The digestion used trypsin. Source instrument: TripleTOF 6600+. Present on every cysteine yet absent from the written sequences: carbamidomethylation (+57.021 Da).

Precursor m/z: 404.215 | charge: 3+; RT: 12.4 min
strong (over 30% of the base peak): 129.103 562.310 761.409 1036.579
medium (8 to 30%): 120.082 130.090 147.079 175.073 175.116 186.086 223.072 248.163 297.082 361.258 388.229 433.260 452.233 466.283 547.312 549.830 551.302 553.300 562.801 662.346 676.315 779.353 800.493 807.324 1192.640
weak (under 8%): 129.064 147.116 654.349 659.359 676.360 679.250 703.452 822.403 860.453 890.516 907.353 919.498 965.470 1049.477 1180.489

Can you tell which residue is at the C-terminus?
Lysine, i.e. K.

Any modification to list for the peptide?
No, there is none to report.

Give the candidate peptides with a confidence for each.
SSFKVDDAITK
Assignment confidence: 0.99
Other possibilities: none

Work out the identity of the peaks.
- imm F, 120.082
- y_1-H2O, 129.103
- y_1-NH3, 130.090
- a_2, 147.079
- y_1, 147.116
- b_2, 175.073
- y_2, 248.163
- y_5, 547.312
- y_10-H2O 2+, 553.300
- y_10 2+, 562.310
- y_6, 662.346
- y_7, 761.409
- b_7, 779.353
- y_9, 1036.579

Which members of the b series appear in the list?
b2 and b7.

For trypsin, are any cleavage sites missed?
Number missed: 1, directly after K4.

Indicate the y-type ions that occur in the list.
y1, y2, y5, y6, y7, y9 and y10.